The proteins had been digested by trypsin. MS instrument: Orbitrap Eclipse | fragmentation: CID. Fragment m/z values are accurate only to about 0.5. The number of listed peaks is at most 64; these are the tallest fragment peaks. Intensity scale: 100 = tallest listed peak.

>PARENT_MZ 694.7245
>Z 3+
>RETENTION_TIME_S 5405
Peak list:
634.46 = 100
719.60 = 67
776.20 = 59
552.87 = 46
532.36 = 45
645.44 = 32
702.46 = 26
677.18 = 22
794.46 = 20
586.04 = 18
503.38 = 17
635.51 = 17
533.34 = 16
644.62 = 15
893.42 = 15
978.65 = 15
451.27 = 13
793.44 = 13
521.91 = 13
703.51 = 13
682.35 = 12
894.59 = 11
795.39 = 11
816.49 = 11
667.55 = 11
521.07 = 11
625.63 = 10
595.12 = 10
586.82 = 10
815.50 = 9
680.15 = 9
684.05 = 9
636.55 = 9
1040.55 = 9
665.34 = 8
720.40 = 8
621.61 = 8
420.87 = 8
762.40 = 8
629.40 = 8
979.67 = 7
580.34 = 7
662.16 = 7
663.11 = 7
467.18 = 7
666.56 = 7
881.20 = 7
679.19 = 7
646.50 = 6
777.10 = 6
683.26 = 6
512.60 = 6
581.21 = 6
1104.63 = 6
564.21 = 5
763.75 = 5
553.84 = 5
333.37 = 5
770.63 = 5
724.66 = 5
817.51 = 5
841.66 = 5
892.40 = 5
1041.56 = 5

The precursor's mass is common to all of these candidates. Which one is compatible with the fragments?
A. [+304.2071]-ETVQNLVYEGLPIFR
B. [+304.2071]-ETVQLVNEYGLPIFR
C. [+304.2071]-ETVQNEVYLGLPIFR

Choice C ([+304.2071]-ETVQNEVYLGLPIFR). Compare the matched b and y ions: 6 for A, 6 for B and 9 for C.

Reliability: 99%
Peaks accounted for:
mz,ion
532.36,y_4
533.34,y_4 13C
552.87,b_7 2+
634.46,b_8 2+ or b_3
645.44,y_5
646.50,y_5 13C
702.46,y_6
703.51,y_6 13C
719.60,b_10 2+
762.40,b_4
776.20,b_11 2+
815.50,y_7
881.20,b_13 2+
978.65,y_8
979.67,y_8 13C
1104.63,b_7